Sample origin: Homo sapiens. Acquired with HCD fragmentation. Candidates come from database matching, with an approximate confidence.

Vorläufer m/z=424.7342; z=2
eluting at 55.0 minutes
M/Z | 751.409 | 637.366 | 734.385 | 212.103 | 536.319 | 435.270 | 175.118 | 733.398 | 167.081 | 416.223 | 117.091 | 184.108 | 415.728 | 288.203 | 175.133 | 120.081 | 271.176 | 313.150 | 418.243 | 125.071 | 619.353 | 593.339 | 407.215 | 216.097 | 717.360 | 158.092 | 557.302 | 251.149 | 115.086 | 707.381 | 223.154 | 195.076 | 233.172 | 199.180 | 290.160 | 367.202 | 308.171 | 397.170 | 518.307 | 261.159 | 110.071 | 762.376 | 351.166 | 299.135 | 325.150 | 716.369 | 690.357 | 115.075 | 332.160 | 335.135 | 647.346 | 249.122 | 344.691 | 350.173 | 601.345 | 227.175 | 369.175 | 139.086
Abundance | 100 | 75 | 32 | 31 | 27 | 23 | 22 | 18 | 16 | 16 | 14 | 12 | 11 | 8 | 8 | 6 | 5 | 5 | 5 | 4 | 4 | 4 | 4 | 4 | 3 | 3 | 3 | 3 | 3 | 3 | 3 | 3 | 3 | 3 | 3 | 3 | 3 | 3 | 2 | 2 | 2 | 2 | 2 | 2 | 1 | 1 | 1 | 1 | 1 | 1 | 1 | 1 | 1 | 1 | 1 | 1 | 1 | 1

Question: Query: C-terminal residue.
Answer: It is arginine (R).

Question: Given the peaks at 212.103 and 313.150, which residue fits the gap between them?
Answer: For a gap of 101.047, the match is threonine (T), with residue mass 101.048.

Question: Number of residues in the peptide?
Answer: Number of residues: 7.

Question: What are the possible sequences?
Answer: PNTTFLR
Conf.: firm

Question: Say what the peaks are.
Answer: [(751.41, "y6"), (637.37, "y5"), (734.39, "y6-NH3"), (212.10, "b2"), (536.32, "y4"), (435.27, "y3"), (175.12, "y1"), (733.40, "y6-H2O"), (416.22, "precursor-NH3(2+)"), (184.11, "a2"), (415.73, "precursor-H2O(2+)"), (288.20, "y2"), (120.08, "imm. F"), (271.18, "y2-NH3"), (313.15, "b3"), (418.24, "y3-NH3"), (619.35, "y5-H2O"), (216.10, "int(NT)"), (158.09, "y1-NH3"), (195.08, "b2-NH3"), (367.20, "y6-H2O(2+)"), (397.17, "b4-NH3"), (518.31, "y4-H2O"), (261.16, "int(FL)"), (332.16, "int(TTF-H2O)"), (249.12, "int(TF)"), (350.17, "int(TTF)")]

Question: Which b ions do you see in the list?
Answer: b2 and b3.

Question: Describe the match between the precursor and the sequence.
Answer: The calculated value is m/z 424.7349, and the resulting error is -1.6 ppm.

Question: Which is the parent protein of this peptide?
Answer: Fanconi anemia group E protein (FANCE, Q9HB96), residues 518 to 524.

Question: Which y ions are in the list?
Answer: y1, y2, y3, y4, y5 and y6.